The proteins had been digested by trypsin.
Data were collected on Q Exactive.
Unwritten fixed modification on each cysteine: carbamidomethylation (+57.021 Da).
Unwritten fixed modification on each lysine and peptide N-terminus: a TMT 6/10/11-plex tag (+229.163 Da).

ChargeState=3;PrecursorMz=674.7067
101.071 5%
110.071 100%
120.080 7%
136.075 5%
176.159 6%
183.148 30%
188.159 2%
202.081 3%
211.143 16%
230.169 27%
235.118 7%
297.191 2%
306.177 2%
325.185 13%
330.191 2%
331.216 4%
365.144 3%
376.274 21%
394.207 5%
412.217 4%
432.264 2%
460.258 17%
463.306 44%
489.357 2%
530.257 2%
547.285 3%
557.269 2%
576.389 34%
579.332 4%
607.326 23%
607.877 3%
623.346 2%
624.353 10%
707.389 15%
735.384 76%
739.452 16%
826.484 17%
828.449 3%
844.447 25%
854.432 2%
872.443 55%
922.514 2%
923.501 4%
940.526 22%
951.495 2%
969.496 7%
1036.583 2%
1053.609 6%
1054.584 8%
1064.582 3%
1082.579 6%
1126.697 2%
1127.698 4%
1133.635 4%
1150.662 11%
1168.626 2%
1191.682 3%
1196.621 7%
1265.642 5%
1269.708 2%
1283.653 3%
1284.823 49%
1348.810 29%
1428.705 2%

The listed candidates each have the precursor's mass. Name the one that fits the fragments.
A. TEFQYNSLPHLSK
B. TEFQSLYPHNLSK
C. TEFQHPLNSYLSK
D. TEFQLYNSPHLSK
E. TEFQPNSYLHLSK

It is C, TEFQHPLNSYLSK. The counts of b and y ions that match are 7 for A, 7 for B, 17 for C, 7 for D and 7 for E.

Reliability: 0.99
Marked peaks:
101.07  Q immonium
110.07  H immonium
120.08  F immonium
136.08  Y immonium
183.15  int(PL-CO)
202.08  int(NS)
211.14  int(PL)
230.17  tag ion
235.12  int(HP)
325.19  int(PLN)
331.22  b1
365.14  int(NSY)
376.27  y1
412.22  int(PLNS)
432.26  a2
460.26  b2
463.31  y2
576.39  y3
579.33  a3
607.33  b3
707.39  a4
735.38  b4
739.45  y4
826.48  y5
844.45  a5
854.43  b5-H2O
872.44  b5
922.51  y6-H2O
923.50  y6-NH3
940.53  y6
969.50  b6
1036.58  y7-NH3
1053.61  y7
1054.58  a7
1082.58  b7
1133.64  y8-NH3
1150.66  y8
1168.63  a8
1196.62  b8
1265.64  b9-H2O
1269.71  y9-H2O
1283.65  b9
1428.71  b10-H2O